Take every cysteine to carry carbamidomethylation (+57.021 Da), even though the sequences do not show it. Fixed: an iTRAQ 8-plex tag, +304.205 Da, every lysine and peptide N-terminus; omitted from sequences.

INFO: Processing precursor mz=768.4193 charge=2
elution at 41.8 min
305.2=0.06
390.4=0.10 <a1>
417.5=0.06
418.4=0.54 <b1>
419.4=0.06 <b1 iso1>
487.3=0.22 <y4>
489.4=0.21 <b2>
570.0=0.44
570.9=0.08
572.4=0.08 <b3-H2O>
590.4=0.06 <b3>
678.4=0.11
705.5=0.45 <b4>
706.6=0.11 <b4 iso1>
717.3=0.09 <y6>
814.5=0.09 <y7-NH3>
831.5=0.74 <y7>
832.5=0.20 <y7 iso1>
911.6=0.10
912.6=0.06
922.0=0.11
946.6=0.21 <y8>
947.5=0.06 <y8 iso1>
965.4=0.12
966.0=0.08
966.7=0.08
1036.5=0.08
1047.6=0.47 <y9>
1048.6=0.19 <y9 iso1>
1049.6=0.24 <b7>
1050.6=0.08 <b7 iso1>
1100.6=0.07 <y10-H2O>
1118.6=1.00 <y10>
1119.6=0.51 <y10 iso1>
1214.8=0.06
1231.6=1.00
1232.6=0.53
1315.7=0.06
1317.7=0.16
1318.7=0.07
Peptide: LATDNTELQAR
Match confidence: very high
Elemental formula: C57[13C]7H110N19[15N]O23; Theoretical neutral mass: 1534.8258 Da; Precursor mass error: -1.1 ppm; Stretches of unproven order: T6-E7, L8-R11

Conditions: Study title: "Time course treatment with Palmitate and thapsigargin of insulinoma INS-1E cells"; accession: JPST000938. The sample was obtained from Rattus rattus. Experimental condition: material: INS-1E insulinoma cells; strain: INS-1E. The proteins underwent trypsin digestion. Fragmentation: CID; instrument: LTQ Orbitrap Velos. Fragment tolerance: 0.5 m/z.